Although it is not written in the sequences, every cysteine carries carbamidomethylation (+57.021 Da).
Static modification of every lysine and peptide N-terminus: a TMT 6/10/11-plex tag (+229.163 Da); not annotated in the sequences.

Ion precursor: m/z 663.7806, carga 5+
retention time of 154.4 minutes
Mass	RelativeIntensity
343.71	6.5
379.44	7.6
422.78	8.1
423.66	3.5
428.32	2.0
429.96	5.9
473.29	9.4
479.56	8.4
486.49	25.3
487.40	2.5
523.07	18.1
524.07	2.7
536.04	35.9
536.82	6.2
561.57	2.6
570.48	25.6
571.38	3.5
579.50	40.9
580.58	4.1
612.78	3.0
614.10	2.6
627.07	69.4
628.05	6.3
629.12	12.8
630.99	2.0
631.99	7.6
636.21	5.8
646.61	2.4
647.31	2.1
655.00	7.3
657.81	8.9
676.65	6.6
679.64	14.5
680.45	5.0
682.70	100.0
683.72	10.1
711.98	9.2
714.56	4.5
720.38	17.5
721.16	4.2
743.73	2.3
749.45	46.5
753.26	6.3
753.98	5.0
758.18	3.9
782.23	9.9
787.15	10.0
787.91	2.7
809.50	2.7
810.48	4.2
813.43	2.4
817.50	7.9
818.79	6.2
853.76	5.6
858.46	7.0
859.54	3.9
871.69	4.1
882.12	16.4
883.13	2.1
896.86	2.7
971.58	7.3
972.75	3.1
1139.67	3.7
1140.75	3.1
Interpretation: VVFGPELVSLGPEEQFTVLSLSAGRPK
Posterior probability: 0.99
Modifications: only the fixed ones | Calculated monoisotopic mass: 3313.8692 Da | Mass error: -0.8 ppm | Bonds covered: 11 of 26 | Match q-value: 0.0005 | Species: Homo sapiens | Order not shown by the fragments: V1-V2, F3-E6, G11-F16, T17-L19, S22-R25, P26-K27
Matched peaks:
m/z 422.78: y6^2
m/z 428.32: b2
m/z 473.29: y2
m/z 479.56: y7^2
m/z 486.49: b7^2
m/z 523.07: y8^2
m/z 536.04: b8^2
m/z 579.50: y9^2 or b9^2
m/z 629.12: y3 or y10^2
m/z 679.64: y11^2
m/z 682.70: y17^3
m/z 720.38: y18^3
m/z 749.45: y19^3
m/z 782.23: y20^3
m/z 858.46: b6
m/z 859.54: b6 13C
m/z 971.58: b7
m/z 972.75: b7 13C

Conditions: The sample analysed here came from Homo sapiens. Experimental condition: fraction: 2. Digested with trypsin. How were the spectra acquired? On Orbitrap Fusion Lumos, using CID. Fragments were measured at unit resolution, so match them within 0.5 m/z.